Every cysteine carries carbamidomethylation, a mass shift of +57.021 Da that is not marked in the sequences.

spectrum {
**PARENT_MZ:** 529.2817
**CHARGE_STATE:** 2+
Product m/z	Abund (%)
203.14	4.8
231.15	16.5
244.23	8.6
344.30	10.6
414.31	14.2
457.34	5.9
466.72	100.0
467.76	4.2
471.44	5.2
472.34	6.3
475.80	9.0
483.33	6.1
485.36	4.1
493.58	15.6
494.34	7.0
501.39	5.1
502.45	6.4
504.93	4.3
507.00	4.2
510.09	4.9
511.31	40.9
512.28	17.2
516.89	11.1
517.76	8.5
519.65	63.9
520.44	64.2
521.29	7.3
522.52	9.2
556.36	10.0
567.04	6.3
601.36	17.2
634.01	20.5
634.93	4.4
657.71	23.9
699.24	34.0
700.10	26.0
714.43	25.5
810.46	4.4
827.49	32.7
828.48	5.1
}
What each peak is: 203.14 = a2+; 231.15 = b2+; 244.23 = y2+; 344.30 = b3+; 414.31 = y7++; 457.34 = b4+; 472.34 = y4+; 520.44 = prec-H2O++; 601.36 = y5+; 714.43 = y6+; 810.46 = y7-NH3+; 827.49 = y7+; 828.48 = y7+ isotope
Potential peptides:
* TEIIENNPK (0.99)
Chemical formula: C45H76N12O17; Calculated mass: 1056.5451 Da; Share of listed intensity explained: 32%; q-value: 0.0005

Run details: Source organism: Magallana gigas. Sample conditions: material: gill mitochondria; extract: phosphoprotein-enriched mitochondrial proteins. Digestion of the proteins employed trypsin. Expect fragment mass errors of up to 0.5 m/z.